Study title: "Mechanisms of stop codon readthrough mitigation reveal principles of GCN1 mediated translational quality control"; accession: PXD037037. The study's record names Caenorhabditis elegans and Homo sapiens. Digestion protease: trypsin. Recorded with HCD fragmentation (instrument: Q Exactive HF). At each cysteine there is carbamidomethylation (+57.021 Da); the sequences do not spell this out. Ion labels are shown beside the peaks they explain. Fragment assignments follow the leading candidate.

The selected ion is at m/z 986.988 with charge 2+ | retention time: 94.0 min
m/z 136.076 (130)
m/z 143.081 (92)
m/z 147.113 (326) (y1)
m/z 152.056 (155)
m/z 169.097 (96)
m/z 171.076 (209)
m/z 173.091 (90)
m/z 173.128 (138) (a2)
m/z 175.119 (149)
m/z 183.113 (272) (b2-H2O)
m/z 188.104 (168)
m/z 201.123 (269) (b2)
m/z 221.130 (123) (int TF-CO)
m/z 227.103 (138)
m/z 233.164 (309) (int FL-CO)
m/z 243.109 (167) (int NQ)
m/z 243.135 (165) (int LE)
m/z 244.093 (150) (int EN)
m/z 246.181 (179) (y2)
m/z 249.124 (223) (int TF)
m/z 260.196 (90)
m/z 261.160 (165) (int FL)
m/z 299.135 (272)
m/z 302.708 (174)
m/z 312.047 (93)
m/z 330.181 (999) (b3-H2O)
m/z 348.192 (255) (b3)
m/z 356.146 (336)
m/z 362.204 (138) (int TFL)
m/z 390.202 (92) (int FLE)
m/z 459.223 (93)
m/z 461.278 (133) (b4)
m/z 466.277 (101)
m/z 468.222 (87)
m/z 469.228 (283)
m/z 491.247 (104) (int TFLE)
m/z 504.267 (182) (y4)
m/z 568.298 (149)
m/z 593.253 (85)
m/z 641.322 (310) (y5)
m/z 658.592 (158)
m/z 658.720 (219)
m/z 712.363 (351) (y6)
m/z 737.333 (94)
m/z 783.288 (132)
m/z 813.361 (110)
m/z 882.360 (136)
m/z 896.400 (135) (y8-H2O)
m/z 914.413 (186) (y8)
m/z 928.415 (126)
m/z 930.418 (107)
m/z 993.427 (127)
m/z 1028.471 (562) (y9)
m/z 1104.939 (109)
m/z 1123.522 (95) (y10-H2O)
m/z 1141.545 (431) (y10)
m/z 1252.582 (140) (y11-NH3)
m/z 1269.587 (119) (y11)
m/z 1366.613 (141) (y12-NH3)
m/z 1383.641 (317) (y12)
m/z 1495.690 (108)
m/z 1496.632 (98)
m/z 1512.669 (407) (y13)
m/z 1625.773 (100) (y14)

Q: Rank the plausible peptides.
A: VTFLENQLNSDAHEEVK (0.99)